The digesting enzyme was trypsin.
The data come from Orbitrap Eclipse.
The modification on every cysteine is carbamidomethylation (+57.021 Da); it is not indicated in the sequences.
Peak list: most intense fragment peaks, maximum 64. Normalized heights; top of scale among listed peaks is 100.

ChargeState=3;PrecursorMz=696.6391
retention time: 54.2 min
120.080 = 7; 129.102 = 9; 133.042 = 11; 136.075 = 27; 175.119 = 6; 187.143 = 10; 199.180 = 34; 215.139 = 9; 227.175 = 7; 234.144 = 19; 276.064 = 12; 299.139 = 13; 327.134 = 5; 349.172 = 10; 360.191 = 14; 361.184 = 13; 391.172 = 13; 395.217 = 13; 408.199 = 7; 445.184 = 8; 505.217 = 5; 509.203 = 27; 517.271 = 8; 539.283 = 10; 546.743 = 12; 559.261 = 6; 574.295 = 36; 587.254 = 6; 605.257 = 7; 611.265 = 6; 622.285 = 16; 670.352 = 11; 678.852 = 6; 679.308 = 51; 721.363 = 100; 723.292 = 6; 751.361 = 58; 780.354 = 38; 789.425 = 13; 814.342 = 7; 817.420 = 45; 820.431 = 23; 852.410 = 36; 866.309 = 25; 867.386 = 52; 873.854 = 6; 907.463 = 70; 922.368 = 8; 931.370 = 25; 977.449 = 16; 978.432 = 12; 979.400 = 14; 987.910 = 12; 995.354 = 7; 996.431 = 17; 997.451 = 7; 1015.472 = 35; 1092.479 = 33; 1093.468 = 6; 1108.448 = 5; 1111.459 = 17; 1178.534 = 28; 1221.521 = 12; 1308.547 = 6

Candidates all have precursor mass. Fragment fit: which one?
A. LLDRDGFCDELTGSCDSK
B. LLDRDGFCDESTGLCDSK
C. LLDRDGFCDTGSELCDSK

B: LLDRDGFCDESTGLCDSK. Totals of matched b and y ions: 18 for A, 21 for B and 15 for C.

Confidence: very strong
Labelled peaks: 120.080: Imm-F | 129.102: y1-H2O | 133.042: Imm-C(cam) | 199.180: a2 | 227.175: b2 | 234.144: y2 | 276.064: int CD | 349.172: y3 | 509.203: y4 | 546.743: b9(2+) | 605.257: y5-NH3 | 611.265: b10(2+) | 622.285: y5 | 670.352: b6 | 679.308: y6 | 780.354: y7 | 789.425: a7 | 817.420: b7 | 867.386: y8 | 873.854: y15(2+) | 922.368: y16-H2O(2+) | 931.370: y16(2+) | 977.449: b8 | 979.400: y9-NH3 | 987.910: y17(2+) | 996.431: y9 | 1092.479: b9 | 1111.459: y10 | 1221.521: b10 | 1308.547: b11
Apparently also in the isolation window: LTYYTPDYQTK (2+, m/z 696.84): 215.139: b2 | 539.283: y4 | 751.361: y6 | 852.410: y7 | 1015.472: y8 | 1178.534: y9